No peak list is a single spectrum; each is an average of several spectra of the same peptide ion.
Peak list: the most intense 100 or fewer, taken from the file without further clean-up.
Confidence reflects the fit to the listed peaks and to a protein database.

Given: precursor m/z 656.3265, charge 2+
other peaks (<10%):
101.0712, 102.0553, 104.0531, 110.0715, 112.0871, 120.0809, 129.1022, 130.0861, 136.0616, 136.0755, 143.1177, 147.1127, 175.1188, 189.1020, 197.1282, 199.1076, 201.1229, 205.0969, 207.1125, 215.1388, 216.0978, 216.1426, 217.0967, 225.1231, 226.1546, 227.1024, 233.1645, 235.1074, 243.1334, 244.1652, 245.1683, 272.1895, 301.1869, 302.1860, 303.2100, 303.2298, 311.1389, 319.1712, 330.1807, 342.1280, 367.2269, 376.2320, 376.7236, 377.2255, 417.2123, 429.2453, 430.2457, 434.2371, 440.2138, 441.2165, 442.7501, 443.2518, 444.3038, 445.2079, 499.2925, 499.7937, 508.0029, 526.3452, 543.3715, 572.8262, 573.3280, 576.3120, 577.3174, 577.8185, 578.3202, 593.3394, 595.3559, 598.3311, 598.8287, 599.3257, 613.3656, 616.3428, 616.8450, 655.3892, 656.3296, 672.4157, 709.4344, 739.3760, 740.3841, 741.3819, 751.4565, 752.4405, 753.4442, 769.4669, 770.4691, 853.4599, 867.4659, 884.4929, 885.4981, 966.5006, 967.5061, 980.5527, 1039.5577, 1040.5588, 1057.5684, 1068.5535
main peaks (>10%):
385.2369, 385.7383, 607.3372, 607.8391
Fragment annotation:
mz,ion
385.2369,y(6) 2+
607.3372,prec-H3PO4 2+
385.7383,y(6) 2+ M+1
607.8391,prec-H3PO4 2+ M+1
175.1188,y(1)
769.4669,y(6)
752.4405,y(6)-NH3
330.1807,b(3)-H3PO4
376.7236,y(6)-NH3 2+
572.8262,y(9) 2+
595.3559,internal PEVLR
442.7501,y(7) 2+
120.0809,imm F
445.2079,b(4)-H3PO4
867.4659,y(7)-NH3
217.0967,b(2)-H3PO4
543.3715,y(4)
376.2320,y(6)-H2O 2+
112.0871,imm R-NH3
227.1024,internal PE
884.4929,y(7)
102.0553,imm E
499.2925,y(8) 2+
770.4691,y(6) M+1
1039.5577,b(9)-H3PO4
573.3280,y(9) 2+ M+1
753.4442,y(6)-NH3 M+1
526.3452,y(4)-NH3
199.1076,internal PE-CO
443.2518,y(7) 2+ M+1
444.3038,y(3)
377.2255,y(6)-NH3 2+ M+1
434.2371,y(7)-NH3 2+
499.7937,y(8) 2+ M+1
672.4157,y(5)
656.3296,prec 2+
885.4981,y(7) M+1
751.4565,y(6)-H2O
980.5527,y(8)-NH3
1040.5588,b(9)-H3PO4 M+1
342.1280,internal DPE
First choice: S(ph)FIDPEVLRR, 99%
Molecular formula: C55H91N16O19P | Calculated mass: 1310.6384 Da | Share of listed intensity explained: 78% | Bonds covered: 8 of 9 | From protein: Uncharacterized tRNA/rRNA methyltransferase YfiF (yfiF, P0AGJ5) | Location: 93-102

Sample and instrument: In terms of species, the sample is from Escherichia coli. The data were collected using HCD fragmentation.